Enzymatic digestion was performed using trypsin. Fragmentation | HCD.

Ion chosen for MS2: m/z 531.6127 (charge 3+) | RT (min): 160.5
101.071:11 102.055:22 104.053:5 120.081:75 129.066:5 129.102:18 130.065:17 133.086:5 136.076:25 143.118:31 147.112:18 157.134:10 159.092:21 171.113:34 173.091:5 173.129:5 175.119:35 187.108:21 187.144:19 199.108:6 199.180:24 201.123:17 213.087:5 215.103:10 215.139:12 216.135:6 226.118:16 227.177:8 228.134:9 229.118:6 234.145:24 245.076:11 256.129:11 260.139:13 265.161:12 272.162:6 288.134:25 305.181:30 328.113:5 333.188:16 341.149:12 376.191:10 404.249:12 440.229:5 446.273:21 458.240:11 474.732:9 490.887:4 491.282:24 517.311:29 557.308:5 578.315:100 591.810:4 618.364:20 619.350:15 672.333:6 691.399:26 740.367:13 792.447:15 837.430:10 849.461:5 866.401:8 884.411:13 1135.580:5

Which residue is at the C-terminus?
Lysine (K)

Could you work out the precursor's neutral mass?
1591.816 Da, which is the difference m/z − 1.00728 multiplied by 3.

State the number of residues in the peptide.
It contains 15 residues.

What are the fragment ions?
147.112,y1 +K
234.145,y2 +S
305.181,y3 +A
404.249,y4 +V
491.282,y5 +S
578.315,y6 +S
691.399,y7 +L
792.447,y8 +T
1135.580,y11 +VDE
171.113,b2 +VA
272.162,b3 +T
458.240,b4 +W
557.308,b5 +V
672.333,b6 +D
129.102,y1-H2O
216.135,y2-H2O
440.229,b4-H2O
884.411,b8-H2O
143.118,a2
102.055,imm. E
159.092,imm. W

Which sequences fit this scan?
VATWVDETLSSVASK, almost certain, 99%

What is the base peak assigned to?
m/z 578.315 corresponds to y6, i.e. the last 6 residues (SSVASK), charge 1+.

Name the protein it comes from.
E3 ubiquitin-protein ligase UBR5 (UBR5, O95071), residues 443 to 457.